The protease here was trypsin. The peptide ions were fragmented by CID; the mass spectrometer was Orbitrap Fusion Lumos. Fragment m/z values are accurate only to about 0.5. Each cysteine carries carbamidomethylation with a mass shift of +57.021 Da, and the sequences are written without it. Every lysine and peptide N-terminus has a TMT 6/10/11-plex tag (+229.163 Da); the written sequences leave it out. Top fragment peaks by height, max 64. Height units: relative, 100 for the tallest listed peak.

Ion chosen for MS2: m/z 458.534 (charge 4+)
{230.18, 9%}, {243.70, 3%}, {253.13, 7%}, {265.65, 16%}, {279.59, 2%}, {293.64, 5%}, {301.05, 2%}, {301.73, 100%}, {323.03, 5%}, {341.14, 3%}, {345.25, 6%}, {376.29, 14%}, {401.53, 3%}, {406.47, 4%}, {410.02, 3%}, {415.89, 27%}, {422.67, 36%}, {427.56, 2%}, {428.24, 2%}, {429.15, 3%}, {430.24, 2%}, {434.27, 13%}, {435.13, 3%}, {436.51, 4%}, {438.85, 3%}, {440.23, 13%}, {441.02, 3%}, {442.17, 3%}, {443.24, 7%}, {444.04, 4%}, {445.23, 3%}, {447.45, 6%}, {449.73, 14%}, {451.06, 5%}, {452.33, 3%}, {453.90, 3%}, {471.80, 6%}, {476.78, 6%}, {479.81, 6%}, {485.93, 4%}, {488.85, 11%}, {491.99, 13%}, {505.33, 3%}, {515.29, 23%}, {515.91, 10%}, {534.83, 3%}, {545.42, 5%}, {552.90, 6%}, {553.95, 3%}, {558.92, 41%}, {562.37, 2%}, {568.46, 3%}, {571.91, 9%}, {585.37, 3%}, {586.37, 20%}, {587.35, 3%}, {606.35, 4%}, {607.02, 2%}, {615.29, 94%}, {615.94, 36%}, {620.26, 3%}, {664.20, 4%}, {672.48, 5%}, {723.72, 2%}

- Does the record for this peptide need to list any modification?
  No, none.

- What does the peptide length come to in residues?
  Peptide length = 12 residues.

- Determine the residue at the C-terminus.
  Lysine, symbol K.

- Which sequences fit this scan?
  RTDSLSSLRPIK
Match confidence: 0.99

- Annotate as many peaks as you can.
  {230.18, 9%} unassigned, {243.70, 3%} unassigned, {253.13, 7%} unassigned, {265.65, 16%} unassigned, {279.59, 2%} unassigned, {293.64, 5%} unassigned, {301.05, 2%} unassigned, {301.73, 100%} b3²⁺, {323.03, 5%} unassigned, {341.14, 3%} unassigned, {345.25, 6%} unassigned, {376.29, 14%} y1, {401.53, 3%} unassigned, {406.47, 4%} unassigned, {410.02, 3%} unassigned, {415.89, 27%} unassigned, {422.67, 36%} unassigned, {427.56, 2%} unassigned, {428.24, 2%} unassigned, {429.15, 3%} unassigned, {430.24, 2%} unassigned, {434.27, 13%} unassigned, {435.13, 3%} unassigned, {436.51, 4%} unassigned, {438.85, 3%} unassigned, {440.23, 13%} unassigned, {441.02, 3%} unassigned, {442.17, 3%} unassigned, {443.24, 7%} unassigned, {444.04, 4%} unassigned, {445.23, 3%} unassigned, {447.45, 6%} unassigned, {449.73, 14%} unassigned, {451.06, 5%} unassigned, {452.33, 3%} unassigned, {453.90, 3%} unassigned, {471.80, 6%} unassigned, {476.78, 6%} unassigned, {479.81, 6%} unassigned, {485.93, 4%} unassigned, {488.85, 11%} b7²⁺, {491.99, 13%} unassigned, {505.33, 3%} unassigned, {515.29, 23%} y7²⁺, {515.91, 10%} unassigned, {534.83, 3%} unassigned, {545.42, 5%} unassigned, {552.90, 6%} unassigned, {553.95, 3%} unassigned, {558.92, 41%} unassigned, {562.37, 2%} unassigned, {568.46, 3%} unassigned, {571.91, 9%} y8²⁺, {585.37, 3%} unassigned, {586.37, 20%} y3, {587.35, 3%} y3+i, {606.35, 4%} unassigned, {607.02, 2%} unassigned, {615.29, 94%} y9²⁺, {615.94, 36%} unassigned, {620.26, 3%} unassigned, {664.20, 4%} unassigned, {672.48, 5%} unassigned, {723.72, 2%} unassigned